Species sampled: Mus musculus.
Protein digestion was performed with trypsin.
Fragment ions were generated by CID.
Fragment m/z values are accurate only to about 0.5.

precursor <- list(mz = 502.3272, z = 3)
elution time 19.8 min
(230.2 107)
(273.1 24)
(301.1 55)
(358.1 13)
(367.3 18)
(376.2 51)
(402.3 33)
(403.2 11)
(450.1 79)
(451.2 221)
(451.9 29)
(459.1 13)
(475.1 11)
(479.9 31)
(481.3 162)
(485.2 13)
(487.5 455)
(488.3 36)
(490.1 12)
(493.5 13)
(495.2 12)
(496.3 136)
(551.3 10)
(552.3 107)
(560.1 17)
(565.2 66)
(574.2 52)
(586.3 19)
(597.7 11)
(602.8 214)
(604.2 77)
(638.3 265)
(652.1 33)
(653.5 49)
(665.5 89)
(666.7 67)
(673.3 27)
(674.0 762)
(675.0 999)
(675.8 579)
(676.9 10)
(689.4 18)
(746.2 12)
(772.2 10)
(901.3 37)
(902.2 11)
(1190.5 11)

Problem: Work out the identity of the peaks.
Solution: 273.1 = a1; 301.1 = b1; 376.2 = y1; 402.3 = b2; 403.2 = b2 13C; 451.2 = y4^2+; 496.3 = parent-H2O^3+; 552.3 = y6^2+; 565.2 = b7^2+; 602.8 = y7^2+; 604.2 = b4; 901.3 = y4; 902.2 = y4 13C

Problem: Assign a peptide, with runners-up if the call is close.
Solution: (+229.16)-ATTTPAK(+229.16)K(+229.16)
Probability correct: 0.99
Alternative assignments: none

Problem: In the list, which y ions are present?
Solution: y1, y4, y6 and y7.

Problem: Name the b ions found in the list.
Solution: b1, b2, b4 and b7.

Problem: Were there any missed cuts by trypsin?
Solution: No cut occurred after K7, so the count is 1.

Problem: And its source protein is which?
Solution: Nucleolin (Ncl, P09405), residues 56 to 63.